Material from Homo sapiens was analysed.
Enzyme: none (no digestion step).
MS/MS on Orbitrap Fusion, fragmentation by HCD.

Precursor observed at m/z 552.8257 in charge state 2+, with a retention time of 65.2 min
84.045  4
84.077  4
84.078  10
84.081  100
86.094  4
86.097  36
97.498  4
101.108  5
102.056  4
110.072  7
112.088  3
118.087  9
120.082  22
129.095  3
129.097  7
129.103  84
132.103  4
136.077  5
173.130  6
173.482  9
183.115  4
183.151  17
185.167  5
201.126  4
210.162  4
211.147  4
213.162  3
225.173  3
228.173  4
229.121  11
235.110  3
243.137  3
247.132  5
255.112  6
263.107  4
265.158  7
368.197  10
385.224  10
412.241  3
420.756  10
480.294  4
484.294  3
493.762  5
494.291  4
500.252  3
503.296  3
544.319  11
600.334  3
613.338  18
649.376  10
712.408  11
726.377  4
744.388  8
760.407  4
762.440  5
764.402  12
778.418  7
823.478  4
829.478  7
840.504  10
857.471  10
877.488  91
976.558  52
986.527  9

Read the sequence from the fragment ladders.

The neutral mass is 1103.637 Da for the 2+ precursor at m/z 552.8257.

y series from the C-terminal end, starting value H2O + H+ (19.018):
y1 118.087: +99.069 = V
y2 265.158: +147.071 = F
y? 649.376: +384.218 = unidentified residues
y? 764.402: +115.026 = D
y? 877.488: +113.086 = L/I
y? 976.558: +99.070 = V
From the last y ion up to MH+: 128.09 = K

The b-ion series, read from the N-terminus, with a start of 1.007 (one proton):
b2 228.173: +227.166 = maybe K + V; order not shown
b? 840.504: +612.331 = unidentified residues
End of the b ladder to MH+ - H2O: 246.13 = maybe F + V; order not shown

Reading, N- to C-terminus: KVLD[384.218 Da]FV (unresolved stretches are given as masses). Any L could be I.

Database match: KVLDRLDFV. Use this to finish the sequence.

384.218: RLD, 384.212 by calculation
Its calculated mass is 1103.634 Da, and the precursor gives 1103.637.

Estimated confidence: 0.99
Ion assignments:
m/z 84.081: immonium K-NH3
m/z 877.488: y_7
m/z 976.558: y_8
m/z 86.097: immonium L/I
m/z 120.082: immonium F
m/z 764.402: y_6
m/z 544.319: parent-NH3 2+
m/z 840.504: b_7
m/z 649.376: y_5
m/z 420.756: b_7 2+
m/z 385.224: int(LDR)
m/z 118.087: y_1
m/z 265.158: y_2
m/z 101.108: a_1
m/z 228.173: b_2
m/z 211.147: b_2-NH3
m/z 494.291: b_8 2+
m/z 823.478: b_7-NH3
m/z 210.162: b_2-H2O
m/z 412.241: b_7-NH3 2+
m/z 484.294: int(VLDR)
m/z 500.252: int(DRLD)
m/z 112.088: immonium R-NH3